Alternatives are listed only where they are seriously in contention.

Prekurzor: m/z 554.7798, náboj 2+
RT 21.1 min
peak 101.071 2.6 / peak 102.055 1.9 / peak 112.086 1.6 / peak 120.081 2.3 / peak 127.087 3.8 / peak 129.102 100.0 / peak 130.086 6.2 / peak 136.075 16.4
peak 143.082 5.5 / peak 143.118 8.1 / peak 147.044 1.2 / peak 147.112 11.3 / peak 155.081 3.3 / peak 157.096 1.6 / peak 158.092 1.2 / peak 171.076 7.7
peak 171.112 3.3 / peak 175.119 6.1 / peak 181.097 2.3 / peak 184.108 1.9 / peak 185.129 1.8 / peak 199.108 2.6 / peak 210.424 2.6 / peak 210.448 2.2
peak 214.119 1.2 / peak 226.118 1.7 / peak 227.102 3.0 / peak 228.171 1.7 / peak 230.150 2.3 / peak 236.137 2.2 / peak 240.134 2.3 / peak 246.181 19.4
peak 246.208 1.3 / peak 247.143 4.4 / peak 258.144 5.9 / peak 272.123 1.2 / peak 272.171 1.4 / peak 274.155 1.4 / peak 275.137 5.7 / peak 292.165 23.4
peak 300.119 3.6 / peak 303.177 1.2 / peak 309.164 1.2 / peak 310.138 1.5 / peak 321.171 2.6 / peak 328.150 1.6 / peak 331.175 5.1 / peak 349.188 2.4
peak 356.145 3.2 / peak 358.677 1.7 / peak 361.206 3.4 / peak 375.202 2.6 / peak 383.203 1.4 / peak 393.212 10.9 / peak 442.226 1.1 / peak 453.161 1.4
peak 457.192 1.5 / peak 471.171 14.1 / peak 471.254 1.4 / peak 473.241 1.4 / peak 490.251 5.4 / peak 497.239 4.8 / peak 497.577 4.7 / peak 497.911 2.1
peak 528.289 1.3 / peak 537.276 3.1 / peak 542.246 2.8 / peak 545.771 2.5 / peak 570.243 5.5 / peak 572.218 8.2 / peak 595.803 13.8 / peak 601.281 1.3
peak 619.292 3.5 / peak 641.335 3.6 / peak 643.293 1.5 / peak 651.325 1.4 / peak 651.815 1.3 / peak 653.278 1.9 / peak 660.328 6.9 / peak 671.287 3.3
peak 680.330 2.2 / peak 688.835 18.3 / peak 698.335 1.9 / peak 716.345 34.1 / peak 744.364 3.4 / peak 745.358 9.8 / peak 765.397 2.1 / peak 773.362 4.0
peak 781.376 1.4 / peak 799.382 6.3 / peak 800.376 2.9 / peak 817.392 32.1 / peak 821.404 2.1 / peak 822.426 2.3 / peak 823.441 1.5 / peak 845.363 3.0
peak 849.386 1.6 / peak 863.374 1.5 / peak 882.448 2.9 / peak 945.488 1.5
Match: YKTPEEDVK
Conf.: 0.99
Explained intensity: 59%
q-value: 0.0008
Protein: Collagen alpha-1(XII) chain (COL12A1, Q99715)
Position in protein: 1600-1608
Precursor neutral mass: 1107.545 Da
Order not shown by the fragments: none
Annotated peaks:
147.11 → y1
246.18 → y2
361.21 → y3
490.25 → y4
619.29 → y5
716.35 → y6
358.68 → y6^2+
817.39 → y7
945.49 → y8
292.17 → b2
393.21 → b3
863.37 → b7
129.10 → y1-H2O
130.09 → y1-NH3
228.17 → y2-H2O
601.28 → y5-H2O
698.34 → y6-H2O
799.38 → y7-H2O
274.16 → b2-H2O
275.14 → b2-NH3
375.20 → b3-H2O
845.36 → b7-H2O
545.77 → prec-H2O^2+
310.14 → int. TPE-H2O
328.15 → int. TPE
356.15 → int. PEE
457.19 → int. TPEE
471.17 → int. PEED
570.24 → int. PEEDV
102.06 → imm. E
136.08 → imm. Y

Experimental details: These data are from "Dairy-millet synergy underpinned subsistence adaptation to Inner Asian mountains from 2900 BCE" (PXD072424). In terms of species, the sample is from Homo sapiens. Sample conditions: material: dental calculus; extract: EDTA demineralization, FASP tryptic digest. Peptides were produced with trypsin as the protease. Spectra from Q Exactive HF.